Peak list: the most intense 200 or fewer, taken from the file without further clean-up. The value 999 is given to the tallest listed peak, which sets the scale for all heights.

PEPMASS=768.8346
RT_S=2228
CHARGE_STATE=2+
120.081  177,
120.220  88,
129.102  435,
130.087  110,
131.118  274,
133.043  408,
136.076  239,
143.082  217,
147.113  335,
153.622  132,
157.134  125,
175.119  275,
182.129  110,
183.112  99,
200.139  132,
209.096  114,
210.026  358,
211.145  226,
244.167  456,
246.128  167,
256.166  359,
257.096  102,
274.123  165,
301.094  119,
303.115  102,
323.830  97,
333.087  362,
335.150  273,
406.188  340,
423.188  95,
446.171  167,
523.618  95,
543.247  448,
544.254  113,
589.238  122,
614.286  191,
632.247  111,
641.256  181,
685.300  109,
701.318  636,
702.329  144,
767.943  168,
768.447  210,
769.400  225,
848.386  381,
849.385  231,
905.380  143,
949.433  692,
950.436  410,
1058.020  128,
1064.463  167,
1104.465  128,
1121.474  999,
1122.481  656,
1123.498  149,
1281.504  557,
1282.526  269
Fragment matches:
175.119  y1
335.150  y2
406.188  y3
543.247  y4
614.286  y5
701.318  y6
848.386  y7
949.433  y8
1064.463  y9
1121.474  y10
1281.504  y11
641.256  y11^2+
143.082  b2
256.166  b3
1104.465  y10-17
632.247  y11-18^2+
905.380  b9-18
246.128  internal LC(+57.02)-28
274.123  internal LC(+57.02)
333.087  internal C(+57.02)GD
446.171  internal LC(+57.02)GD
120.081  imm F
133.043  imm C(cam)
544.254  y4 isotope
849.385  y7 isotope
950.436  y8 isotope
1122.481  y10 isotope
Ranked matches:
- AALC(+57.02)GDTFSAHAC(+57.02)R (prob. 0.99)
Theoretical neutral mass: 1535.6609 Da; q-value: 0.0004; Precursor neutral mass: 1535.655 Da

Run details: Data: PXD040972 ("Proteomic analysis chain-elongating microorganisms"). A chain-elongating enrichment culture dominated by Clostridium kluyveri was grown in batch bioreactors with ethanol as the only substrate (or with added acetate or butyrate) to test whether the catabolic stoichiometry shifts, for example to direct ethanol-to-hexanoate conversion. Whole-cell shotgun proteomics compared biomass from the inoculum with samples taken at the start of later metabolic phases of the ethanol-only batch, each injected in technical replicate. Sample details: organism: Clostridium kluyveri-dominated enrichment culture; material: cell pellet; medium: mineral medium. The proteins underwent trypsin digestion. Fragmentation was carried out by HCD, with Q Exactive as the instrument.